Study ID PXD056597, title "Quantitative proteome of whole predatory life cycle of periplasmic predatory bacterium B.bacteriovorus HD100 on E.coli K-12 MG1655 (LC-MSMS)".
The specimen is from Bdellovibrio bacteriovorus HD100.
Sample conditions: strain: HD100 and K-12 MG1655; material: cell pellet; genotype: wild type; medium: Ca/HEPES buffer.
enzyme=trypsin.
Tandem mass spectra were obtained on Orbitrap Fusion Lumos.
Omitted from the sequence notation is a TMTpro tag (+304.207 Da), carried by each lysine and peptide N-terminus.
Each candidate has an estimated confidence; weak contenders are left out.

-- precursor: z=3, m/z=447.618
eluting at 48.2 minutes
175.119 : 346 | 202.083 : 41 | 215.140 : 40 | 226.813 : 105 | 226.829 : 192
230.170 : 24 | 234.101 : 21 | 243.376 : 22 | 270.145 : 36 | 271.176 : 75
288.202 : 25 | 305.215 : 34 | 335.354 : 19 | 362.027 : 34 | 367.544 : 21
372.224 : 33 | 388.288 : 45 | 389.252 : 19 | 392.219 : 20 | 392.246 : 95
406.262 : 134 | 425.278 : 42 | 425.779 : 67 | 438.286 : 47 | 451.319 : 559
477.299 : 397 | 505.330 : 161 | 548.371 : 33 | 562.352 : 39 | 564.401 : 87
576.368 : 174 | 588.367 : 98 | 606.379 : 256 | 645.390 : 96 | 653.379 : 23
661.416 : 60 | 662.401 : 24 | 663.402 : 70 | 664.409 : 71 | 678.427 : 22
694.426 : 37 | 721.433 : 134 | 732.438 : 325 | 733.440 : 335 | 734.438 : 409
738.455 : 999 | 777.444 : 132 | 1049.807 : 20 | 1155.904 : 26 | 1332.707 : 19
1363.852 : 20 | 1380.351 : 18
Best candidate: TAVSNIK
Confidence in the match: 99%
Alternatives: n/a
Modified residues: only the fixed ones
Intensity explained: 29%
Backbone bonds with an ion: 6 of 6
Protein match: Methyl-accepting chemotaxis protein (trg, Q6MJZ4)
Position in protein: 251-257
Neutral mass: 1339.832 Da
Residues whose order the peaks leave open: none
Peak identities: cleaved tag = 305.215, b1 = 406.262, y1 = 451.319, b2 = 477.299, a3 = 548.371, y2 = 564.401, b3 = 576.368, b4-H2O = 645.390, y3-NH3 = 661.416, b4 = 663.402, b5 = 777.444